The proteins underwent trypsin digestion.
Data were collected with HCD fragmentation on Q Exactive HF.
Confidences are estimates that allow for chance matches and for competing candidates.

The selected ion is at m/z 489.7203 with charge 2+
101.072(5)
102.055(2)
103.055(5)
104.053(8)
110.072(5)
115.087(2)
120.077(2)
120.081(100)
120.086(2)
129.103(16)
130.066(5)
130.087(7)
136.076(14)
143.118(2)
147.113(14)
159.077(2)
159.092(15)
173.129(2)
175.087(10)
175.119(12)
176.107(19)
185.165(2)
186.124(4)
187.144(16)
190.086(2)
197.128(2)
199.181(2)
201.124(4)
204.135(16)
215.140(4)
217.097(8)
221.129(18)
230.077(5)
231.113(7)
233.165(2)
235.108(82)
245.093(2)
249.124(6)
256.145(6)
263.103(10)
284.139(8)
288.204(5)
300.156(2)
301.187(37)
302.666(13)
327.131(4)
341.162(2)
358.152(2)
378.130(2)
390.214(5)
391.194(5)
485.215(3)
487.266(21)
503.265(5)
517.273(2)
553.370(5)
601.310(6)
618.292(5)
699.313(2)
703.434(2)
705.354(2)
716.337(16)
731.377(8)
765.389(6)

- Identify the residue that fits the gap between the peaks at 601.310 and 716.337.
  The gap comes to 115.027. The residue that fits is aspartate (D), residue mass 115.027.

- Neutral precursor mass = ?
  977.426 Da [(m/z − 1.00728) × 2].

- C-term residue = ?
  K = lysine.

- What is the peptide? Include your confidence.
  DFDNPWGK - 0.99

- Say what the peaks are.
  120.081: Imm-F | 235.108: a2 | 487.266: y4 | 204.135: y2 | 129.103: y1-H2O | 716.337: y6 | 159.092: Imm-W | 147.113: y1 | 263.103: b2 | 284.139: int PW | 130.087: y1-NH3 | 601.310: y5 | 256.145: int PW-CO | 230.077: int DN | 390.214: y3 | 186.124: y2-H2O | 327.131: int DNP | 245.093: b2-H2O | 699.313: y6-NH3 | 341.162: int PWG | 378.130: b3

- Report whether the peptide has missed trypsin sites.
  No.

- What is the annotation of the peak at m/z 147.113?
  Ion y1 is the peak at m/z 147.113: the last residue (K), charge 1+.

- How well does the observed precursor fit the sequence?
  Using the theoretical m/z of 489.7194, one obtains an error of +1.8 ppm.